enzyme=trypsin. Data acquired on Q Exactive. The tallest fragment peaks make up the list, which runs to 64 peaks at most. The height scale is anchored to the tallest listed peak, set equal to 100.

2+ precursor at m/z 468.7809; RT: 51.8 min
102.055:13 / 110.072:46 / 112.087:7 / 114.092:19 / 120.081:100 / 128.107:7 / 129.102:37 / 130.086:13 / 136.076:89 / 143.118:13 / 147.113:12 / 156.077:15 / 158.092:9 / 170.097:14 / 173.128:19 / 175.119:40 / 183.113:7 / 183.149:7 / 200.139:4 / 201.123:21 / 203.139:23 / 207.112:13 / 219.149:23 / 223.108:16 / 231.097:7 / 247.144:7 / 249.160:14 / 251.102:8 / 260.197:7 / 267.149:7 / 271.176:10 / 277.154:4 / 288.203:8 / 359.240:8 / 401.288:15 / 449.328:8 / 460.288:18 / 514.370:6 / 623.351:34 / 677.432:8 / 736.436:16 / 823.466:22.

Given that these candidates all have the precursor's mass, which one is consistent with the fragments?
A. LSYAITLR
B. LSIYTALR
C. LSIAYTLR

B, peptide LSIYTALR. Matching the b and y ions to the spectrum gives 5 for A, 8 for B and 6 for C.

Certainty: 0.99
Ion assignments: 175.119 y1; 288.203 y2; 359.240 y3; 460.288 y4; 623.351 y5; 736.436 y6; 823.466 y7; 201.123 b2; 158.092 y1-NH3; 271.176 y2-NH3; 183.113 b2-H2O; 173.128 a2; 112.087 immonium R-NH3; 136.076 immonium Y